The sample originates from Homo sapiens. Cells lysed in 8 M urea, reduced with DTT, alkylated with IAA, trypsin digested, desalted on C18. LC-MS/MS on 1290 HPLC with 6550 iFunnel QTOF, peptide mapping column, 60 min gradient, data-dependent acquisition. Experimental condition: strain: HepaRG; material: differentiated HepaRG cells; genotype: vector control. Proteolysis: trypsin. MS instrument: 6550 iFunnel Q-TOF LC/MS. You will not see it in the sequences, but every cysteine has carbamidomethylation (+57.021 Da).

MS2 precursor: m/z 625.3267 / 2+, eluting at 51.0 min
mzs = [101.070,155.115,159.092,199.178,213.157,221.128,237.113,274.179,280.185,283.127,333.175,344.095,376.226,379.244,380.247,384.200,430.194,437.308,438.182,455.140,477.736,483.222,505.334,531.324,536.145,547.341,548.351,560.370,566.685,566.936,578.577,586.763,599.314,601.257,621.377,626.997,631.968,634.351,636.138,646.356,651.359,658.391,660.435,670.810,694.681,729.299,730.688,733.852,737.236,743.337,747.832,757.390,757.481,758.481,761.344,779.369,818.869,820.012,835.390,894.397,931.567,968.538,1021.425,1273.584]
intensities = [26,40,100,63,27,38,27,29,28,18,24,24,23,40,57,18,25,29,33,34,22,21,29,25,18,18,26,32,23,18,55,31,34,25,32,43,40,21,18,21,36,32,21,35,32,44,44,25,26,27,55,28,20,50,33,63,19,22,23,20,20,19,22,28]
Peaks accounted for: 213.157 (b2+); 283.127 (y2+); 430.194 (y3+); 743.337 (y6-H2O+); 761.344 (y6+)
Sequence: VLYLPSFFTY
ID confidence: strong
Modified residues: none | Intensity explained: 7% | Backbone bonds with an ion: 4 of 9 | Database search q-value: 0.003 | From protein: Mitochondrial carrier homolog 1 (MTCH1, Q9NZJ7) | Position in protein: 126-135 | Protein's organism: Homo sapiens | Precursor neutral mass: 1248.639 Da | Cleavage: one end was not made by the enzyme | Stretches of unproven order: V1-L2, Y3-L4, P5-F7, T9-Y10